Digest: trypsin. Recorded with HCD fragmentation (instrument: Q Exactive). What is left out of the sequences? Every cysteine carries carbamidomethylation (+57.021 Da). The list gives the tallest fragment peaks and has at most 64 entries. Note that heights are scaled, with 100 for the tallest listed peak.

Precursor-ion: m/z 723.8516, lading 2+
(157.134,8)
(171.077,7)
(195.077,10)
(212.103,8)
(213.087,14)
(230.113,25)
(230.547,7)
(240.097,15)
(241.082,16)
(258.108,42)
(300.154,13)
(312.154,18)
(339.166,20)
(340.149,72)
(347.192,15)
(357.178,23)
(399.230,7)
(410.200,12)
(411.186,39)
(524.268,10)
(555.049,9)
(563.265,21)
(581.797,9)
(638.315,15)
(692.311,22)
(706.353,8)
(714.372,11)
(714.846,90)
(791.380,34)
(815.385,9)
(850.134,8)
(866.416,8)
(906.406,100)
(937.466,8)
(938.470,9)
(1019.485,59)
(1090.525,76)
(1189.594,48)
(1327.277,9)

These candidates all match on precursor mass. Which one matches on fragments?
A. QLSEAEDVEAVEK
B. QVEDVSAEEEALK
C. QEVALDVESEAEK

QEVALDVESEAEK, option C. Matched b and y ions per candidate: 0 for A, 2 for B and 10 for C.

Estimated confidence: 99%
Fragment ions: 906.406 y8; 714.846 precursor-H2O++; 1090.525 y10; 340.149 b3-NH3; 1019.485 y9; 1189.594 y11; 258.108 b2; 411.186 b4-NH3; 791.380 y7; 230.113 a2; 357.178 b3; 692.311 y6; 563.265 y5; 339.166 b3-H2O; 241.082 b2-NH3; 240.097 b2-H2O; 347.192 y3; 638.315 b6-H2O; 300.154 internal EVA; 410.200 b4-H2O; 524.268 b5-NH3; 866.416 b8-H2O